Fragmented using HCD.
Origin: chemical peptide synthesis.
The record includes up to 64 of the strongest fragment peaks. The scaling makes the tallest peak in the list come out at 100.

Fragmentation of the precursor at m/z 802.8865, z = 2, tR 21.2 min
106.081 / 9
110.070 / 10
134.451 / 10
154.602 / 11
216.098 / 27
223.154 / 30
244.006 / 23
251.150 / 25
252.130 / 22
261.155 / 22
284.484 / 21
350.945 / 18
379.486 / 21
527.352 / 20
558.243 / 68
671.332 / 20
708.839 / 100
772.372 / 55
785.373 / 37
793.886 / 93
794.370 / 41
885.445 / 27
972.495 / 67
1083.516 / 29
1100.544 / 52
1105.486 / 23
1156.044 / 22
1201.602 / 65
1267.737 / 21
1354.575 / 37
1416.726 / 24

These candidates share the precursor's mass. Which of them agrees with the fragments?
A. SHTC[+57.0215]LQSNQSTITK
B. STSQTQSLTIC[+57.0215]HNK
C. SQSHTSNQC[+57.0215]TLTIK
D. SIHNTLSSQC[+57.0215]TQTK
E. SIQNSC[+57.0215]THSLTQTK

B, namely STSQTQSLTIC[+57.0215]HNK.

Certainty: 99%
Marked peaks: 708.84 is y12++ | 793.89 is parent-H2O++ | 558.24 is y4 | 972.50 is y8 | 1201.60 is y10 | 772.37 is y6 | 1100.54 is y9 | 794.37 is parent-NH3++ | 1083.52 is y9-NH3 | 216.10 is SQ internal | 885.45 is y7 | 261.16 is y2 | 671.33 is y5 | 110.07 is imm(H)